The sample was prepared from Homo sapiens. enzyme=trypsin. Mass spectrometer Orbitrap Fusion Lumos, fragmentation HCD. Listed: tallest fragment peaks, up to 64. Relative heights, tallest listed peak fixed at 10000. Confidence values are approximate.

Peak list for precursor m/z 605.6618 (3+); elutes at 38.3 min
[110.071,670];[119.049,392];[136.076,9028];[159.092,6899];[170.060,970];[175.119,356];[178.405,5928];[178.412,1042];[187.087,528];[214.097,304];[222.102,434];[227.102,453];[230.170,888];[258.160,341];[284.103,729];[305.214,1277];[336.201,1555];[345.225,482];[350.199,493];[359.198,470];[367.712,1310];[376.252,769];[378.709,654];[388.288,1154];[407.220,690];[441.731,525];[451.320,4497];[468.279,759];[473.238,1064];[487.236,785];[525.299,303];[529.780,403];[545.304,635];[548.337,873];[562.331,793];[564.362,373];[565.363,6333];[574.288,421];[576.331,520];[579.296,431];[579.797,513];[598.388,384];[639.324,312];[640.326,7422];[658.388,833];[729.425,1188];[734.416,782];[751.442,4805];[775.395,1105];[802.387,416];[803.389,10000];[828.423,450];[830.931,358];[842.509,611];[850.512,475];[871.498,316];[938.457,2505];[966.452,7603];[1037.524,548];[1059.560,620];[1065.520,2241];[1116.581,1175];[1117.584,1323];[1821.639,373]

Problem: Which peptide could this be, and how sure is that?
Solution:
#1 (+304.21)-AWHGGC(+57.02)LALAELGR (0.99)

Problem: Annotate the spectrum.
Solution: 175.12 = y1, 345.23 = y3, 545.30 = y5, 658.39 = y6, 729.43 = y7, 842.51 = y8, 1059.56 = y10, 1116.58 = y11, 376.25 = b1, 562.33 = b2, 350.20 = b3^2+, 378.71 = b4^2+, 407.22 = b5^2+, 487.24 = b6^2+, 579.30 = b8^2+, 110.07 = H immonium, 159.09 = W immonium, 305.21 = tag ion, 579.80 = b8^2+ isotope, 1117.58 = y11 isotope